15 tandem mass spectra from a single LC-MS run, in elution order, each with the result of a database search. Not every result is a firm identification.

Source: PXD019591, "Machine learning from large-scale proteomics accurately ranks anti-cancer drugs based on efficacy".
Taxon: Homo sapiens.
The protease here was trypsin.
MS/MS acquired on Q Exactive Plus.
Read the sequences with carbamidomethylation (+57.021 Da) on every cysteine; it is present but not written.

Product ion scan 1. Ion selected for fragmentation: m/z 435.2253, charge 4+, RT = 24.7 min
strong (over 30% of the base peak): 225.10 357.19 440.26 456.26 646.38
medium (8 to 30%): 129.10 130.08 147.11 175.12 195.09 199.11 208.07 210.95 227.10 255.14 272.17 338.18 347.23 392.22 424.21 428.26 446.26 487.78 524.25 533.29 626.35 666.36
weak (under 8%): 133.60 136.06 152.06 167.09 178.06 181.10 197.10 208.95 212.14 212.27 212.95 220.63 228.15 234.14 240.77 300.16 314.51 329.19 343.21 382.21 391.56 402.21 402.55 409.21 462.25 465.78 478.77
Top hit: RAEVLGHKT(ph)PEPAPR - confident, 99%
Formula: C72H121N24O24P
Theoretical neutral mass: 1736.8723 Da
Precursor mass error: -0.1 ppm
Species: Homo sapiens
Assignments:
mz,ion
167.09,int. GH-CO
175.12,y1
195.09,int. GH
199.11,int. PE-CO
220.63,y4^2+
227.10,int. PE
228.15,b2
255.14,b7^3+
272.17,y2
300.16,int. AEV
329.19,a3
343.21,y3
357.19,b3
382.21,b7^2+
428.26,a4
440.26,y4
446.26,b8^2+
456.26,b4
487.78,b9-H3PO4^2+
666.36,y6

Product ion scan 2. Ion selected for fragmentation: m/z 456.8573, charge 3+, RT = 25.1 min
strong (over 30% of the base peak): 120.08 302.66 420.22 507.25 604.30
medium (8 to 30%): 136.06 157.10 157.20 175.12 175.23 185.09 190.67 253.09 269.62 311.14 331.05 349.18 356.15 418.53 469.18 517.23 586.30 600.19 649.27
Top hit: FDHS(ph)PTPSASSR - fairly confident, 90% or FDHSPT(ph)PSASSR - doubtful, 5%
The doubt is over which residue is modified.
Formula: C54H82N17O23P
Theoretical neutral mass: 1367.5507 Da
Precursor mass error: -0.5 ppm
Species: Homo sapiens
Assignments for the leading candidate:
mz,ion
120.08,imm. F
157.10,int. PS-CO
175.12,y1
185.09,int. PS
253.09,int. DH
302.66,y6^2+
349.18,y3
420.22,y4
469.18,b4-H3PO4
507.25,y5
604.30,y6

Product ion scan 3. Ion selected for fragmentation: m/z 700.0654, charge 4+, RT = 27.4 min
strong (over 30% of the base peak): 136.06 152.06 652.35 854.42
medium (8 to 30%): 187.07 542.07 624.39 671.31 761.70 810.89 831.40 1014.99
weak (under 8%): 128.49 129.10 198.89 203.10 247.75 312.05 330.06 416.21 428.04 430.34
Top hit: ADTEGKS(ph)PSHSSSNRPFTPPTSTGGSK - tentative, 50% or ADT(ph)EGKSPSHSSSNRPFTPPTSTGGSK - doubtful, 10% or other - tentative, 40%
The doubt is over which residue is modified.
Assignments for the leading candidate:
mz,ion
129.10,y1-H2O
187.07,b2
416.21,y9^2+
810.89,y16^2+
831.40,y9
854.42,y17^2+
1014.99,y20^2+

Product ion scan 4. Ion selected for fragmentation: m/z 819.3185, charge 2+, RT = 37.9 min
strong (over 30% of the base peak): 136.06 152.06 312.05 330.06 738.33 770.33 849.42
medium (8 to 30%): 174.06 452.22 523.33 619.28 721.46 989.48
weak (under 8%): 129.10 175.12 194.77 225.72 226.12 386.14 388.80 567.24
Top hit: (ac)-METM(ox)AS(ph)PGKDNYR - fairly confident, 95%
Formula: C63H101N18O27PS2
Theoretical neutral mass: 1636.6263 Da
Precursor mass error: -2.3 ppm
Species: Homo sapiens
Assignments:
mz,ion
174.06,b1
175.12,y1
386.14,b3-H2O
452.22,y3
619.28,y11-H3PO4^2+
770.33,precursor-H3PO4^2+
849.42,y7
989.48,y9-H3PO4

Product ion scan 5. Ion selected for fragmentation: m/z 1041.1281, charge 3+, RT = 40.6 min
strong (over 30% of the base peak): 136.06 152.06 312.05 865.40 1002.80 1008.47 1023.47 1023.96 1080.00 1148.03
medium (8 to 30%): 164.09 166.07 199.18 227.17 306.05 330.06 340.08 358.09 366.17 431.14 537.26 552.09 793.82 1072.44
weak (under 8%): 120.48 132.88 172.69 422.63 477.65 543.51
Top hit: LLEGEDAHLS(ph)SSQFSSGSQSSRDVTSSSR - doubtful, 5% or LLEGEDAHLSSSQFSSGSQS(ph)SRDVTSSSR - doubtful, 5% or LLEGEDAHLSSSQFSSGSQSS(ph)RDVTSSSR - doubtful, 5% or LLEGEDAHLSSSQFSSGS(ph)QSSRDVTSSSR - doubtful, 5% or other - leaning, 80%
The doubt is over which residue is modified.
Assignments for the leading candidate:
mz,ion
199.18,a2
227.17,b2
431.14,int. EGED
537.26,y5
865.40,b8
1008.47,precursor-H3PO4^3+
1023.47,y20-H3PO4^2+
1072.44,y20^2+
1080.00,y21-H3PO4^2+

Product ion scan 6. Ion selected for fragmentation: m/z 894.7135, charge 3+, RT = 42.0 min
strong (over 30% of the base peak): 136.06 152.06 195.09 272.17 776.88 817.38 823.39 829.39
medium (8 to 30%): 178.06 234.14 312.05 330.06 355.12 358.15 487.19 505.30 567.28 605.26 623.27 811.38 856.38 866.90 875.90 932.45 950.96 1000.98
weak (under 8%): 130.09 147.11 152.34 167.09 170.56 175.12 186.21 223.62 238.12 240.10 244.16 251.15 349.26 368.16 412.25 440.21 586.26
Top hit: GHYEVTGSDDETGKLQGS(ph)GVS(ph)LASK - doubtful, 30% or GHYEVT(ph)GSDDETGKLQGS(ph)GVSLASK - doubtful, 20% or GHYEVTGS(ph)DDETGKLQGS(ph)GVSLASK - doubtful, 15% or GHYEVTGSDDET(ph)GKLQGS(ph)GVSLASK - doubtful, 10% or other - doubtful, 25%
The doubt is over which residue is modified.
Assignments for the leading candidate:
mz,ion
130.09,y1-NH3
147.11,y1
167.09,a2
195.09,b2
234.14,y2
358.15,b3
487.19,b4
586.26,b5

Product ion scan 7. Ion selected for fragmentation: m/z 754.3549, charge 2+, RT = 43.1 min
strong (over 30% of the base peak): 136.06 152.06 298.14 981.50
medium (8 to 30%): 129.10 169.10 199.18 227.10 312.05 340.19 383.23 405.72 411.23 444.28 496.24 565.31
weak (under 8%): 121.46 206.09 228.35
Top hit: APELPNTSSS(ph)PSLK - tentative, 50% or APELPNTS(ph)SSPSLK - doubtful, 15% or APELPNTSS(ph)SPSLK - doubtful, 10% or APELPNT(ph)SSSPSLK - doubtful, 10%
The doubt is over which residue is modified.
Species: Homo sapiens
Assignments for the leading candidate:
mz,ion
129.10,y1-H2O
169.10,b2
298.14,b3
340.19,int. PEL
383.23,a4
411.23,b4
444.28,y4

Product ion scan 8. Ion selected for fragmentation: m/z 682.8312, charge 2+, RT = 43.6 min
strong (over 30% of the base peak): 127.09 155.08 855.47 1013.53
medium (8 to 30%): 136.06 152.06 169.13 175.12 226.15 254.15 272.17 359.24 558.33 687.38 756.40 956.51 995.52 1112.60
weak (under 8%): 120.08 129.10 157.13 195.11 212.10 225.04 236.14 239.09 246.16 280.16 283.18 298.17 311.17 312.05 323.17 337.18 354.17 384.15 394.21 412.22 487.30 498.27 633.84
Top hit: GPVGTVS(ph)EAQLAR - confident, 99%
Formula: C54H94N17O22P
Theoretical neutral mass: 1363.6497 Da
Precursor mass error: -1.4 ppm
Species: Homo sapiens
Assignments:
mz,ion
127.09,a2
155.08,b2
175.12,y1
226.15,a3
236.14,b3-H2O
246.16,y2
254.15,b3
283.18,a4
311.17,b4
359.24,y3
394.21,b5-H2O
412.22,b5
487.30,y4
558.33,y5
633.84,precursor-H3PO4^2+
687.38,y6
756.40,y7-H3PO4
855.47,y8-H3PO4
956.51,y9-H3PO4
1013.53,y10-H3PO4
1112.60,y11-H3PO4

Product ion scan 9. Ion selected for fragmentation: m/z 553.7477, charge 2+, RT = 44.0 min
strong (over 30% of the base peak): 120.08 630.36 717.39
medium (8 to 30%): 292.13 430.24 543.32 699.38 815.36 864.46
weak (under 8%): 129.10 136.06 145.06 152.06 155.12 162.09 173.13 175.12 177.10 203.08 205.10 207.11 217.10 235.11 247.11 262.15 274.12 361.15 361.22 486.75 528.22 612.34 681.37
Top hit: SGFSSIS(ph)VSR - confident, 98%
Formula: C43H72N13O19P
Theoretical neutral mass: 1105.4805 Da
Precursor mass error: +0.3 ppm
Assignments:
mz,ion
120.08,imm. F
145.06,b2
175.12,y1
177.10,int. GF-CO
205.10,int. GF
207.11,int. FS-CO
217.10,int. FS-H2O
235.11,int. FS
262.15,y2
274.12,b3-H2O
292.13,b3
361.15,b4-H2O
361.22,y3
430.24,y4-H3PO4
528.22,y4
543.32,y5-H3PO4
630.36,y6-H3PO4
717.39,y7-H3PO4
815.36,y7
864.46,y8-H3PO4

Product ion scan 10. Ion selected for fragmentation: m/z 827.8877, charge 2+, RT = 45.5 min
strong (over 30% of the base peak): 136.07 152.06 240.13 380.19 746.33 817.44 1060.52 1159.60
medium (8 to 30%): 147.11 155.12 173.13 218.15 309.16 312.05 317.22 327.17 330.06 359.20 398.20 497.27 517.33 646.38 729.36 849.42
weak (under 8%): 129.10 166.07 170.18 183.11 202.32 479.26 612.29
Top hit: S(ph)IGSAVDQGNESIVAK - confident, 98%
Formula: C65H112N19O29P
Theoretical neutral mass: 1653.7611 Da
Precursor mass error: -0.2 ppm
Species: Homo sapiens
Assignments:
mz,ion
129.10,y1-H2O
147.11,y1
183.11,b2-H3PO4
218.15,y2
240.13,b3-H3PO4
317.22,y3
327.17,b4-H3PO4
398.20,b5-H3PO4
497.27,b6-H3PO4
517.33,y5
646.38,y6
817.44,y8
1060.52,y10
1159.60,y11

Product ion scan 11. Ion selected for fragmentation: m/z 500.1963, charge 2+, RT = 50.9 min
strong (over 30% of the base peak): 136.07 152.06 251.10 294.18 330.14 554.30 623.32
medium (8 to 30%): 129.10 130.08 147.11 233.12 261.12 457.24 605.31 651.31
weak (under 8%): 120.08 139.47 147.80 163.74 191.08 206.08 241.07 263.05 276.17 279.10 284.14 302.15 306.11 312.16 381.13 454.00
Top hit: DYS(ph)PYFK - confident, 99%
Formula: C45H59N8O16P
Theoretical neutral mass: 998.3787 Da
Precursor mass error: -0.6 ppm
Assignments:
mz,ion
120.08,imm. F
129.10,y1-H2O
130.08,y1-NH3
147.11,y1
251.10,a2
276.17,y2-H2O
279.10,b2
294.18,y2
312.16,y5-H3PO4^2+
457.24,y3
554.30,y4
623.32,y5-H3PO4

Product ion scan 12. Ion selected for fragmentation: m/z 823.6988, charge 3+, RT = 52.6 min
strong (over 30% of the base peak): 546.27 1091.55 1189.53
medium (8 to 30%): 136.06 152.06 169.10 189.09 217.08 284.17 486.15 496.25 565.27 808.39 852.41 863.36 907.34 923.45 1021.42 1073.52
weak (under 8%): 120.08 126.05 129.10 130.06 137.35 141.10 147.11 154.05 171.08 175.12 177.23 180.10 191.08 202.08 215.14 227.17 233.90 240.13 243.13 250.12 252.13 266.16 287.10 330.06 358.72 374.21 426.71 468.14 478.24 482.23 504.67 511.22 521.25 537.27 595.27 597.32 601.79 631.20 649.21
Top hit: SEGDNYSATLLEPAASSLS(ph)PDHK - fairly confident, 90%
Formula: C101H158N27O43P
Theoretical neutral mass: 2468.0744 Da
Precursor mass error: +0.1 ppm
Species: Homo sapiens
Assignments:
mz,ion
129.10,y1-H2O
147.11,y1
169.10,int. PA
189.09,a2
215.14,int. TL
217.08,b2
227.17,int. LL
240.13,int. PAA
243.13,int. LE
266.16,y2-H2O
284.17,y2
287.10,int. GDN
426.71,y8-H3PO4^2+
478.24,y4-H2O
486.15,b5-NH3
496.25,y4
511.22,y9^2+
546.27,y11-H3PO4^2+
565.27,y5-H3PO4
595.27,y11^2+
649.21,b6-NH3
852.41,y8-H3PO4
863.36,y7
907.34,b9-H2O
923.45,y9-H3PO4
1021.42,y9
1091.55,y11-H3PO4
1189.53,y11

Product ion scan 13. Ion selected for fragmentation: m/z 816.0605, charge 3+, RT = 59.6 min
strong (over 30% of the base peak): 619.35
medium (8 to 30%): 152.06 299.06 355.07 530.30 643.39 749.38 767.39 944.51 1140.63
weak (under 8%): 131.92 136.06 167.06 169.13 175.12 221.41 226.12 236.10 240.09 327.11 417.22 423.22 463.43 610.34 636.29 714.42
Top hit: LSES(ph)PASLPSCPPVETALINQR - tentative, 50% or LSESPAS(ph)LPSCPPVETALINQR - doubtful, 20% or LS(ph)ESPASLPSCPPVETALINQR - doubtful, 10% or LSESPASLPS(ph)CPPVETALINQR - doubtful, 5%
The doubt is over which residue is modified.
Species: Homo sapiens
Assignments for the leading candidate:
mz,ion
175.12,y1
417.22,y3
423.22,int. PPVE
530.30,y4
610.34,y11-H2O^2+
619.35,y11^2+
643.39,y5
714.42,y6
767.39,b8-H3PO4
944.51,y8
1140.63,y10

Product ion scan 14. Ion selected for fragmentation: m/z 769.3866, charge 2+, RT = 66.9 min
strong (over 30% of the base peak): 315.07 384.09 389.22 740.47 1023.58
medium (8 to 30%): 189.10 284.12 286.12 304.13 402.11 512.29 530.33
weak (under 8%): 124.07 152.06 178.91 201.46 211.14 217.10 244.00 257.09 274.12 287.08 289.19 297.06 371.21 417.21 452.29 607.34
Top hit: S(ph)FSLPADPILQAAK - fairly confident, 90%
Formula: C67H109N16O23P
Theoretical neutral mass: 1536.7589 Da
Precursor mass error: -0.2 ppm
Species: Homo sapiens
Assignments:
mz,ion
211.14,int. LP
217.10,b2-H3PO4
284.12,int. PAD
287.08,a2
289.19,y3
297.06,b2-H2O
304.13,b3-H3PO4
315.07,b2
384.09,b3-H2O
402.11,b3
417.21,b4-H3PO4
452.29,int. PILQ
512.29,y10^2+
530.33,y5
607.34,int. PADPIL
740.47,y7
1023.58,y10

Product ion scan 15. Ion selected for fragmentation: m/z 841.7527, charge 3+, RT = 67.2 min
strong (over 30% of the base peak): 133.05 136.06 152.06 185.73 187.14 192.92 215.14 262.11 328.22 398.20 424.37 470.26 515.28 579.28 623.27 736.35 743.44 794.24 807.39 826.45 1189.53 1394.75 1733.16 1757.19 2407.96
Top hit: TLLAQGNQIALLDS(ph)PTALSMEEK - fairly confident, 90%
Formula: C105H180N27O40PS
Theoretical neutral mass: 2522.2339 Da
Precursor mass error: +0.9 ppm
Species: Homo sapiens
Assignments:
mz,ion
187.14,a2
215.14,b2
328.22,b3
470.26,int. PTALS
623.27,y5
736.35,y6
807.39,y7
1189.53,y11-H3PO4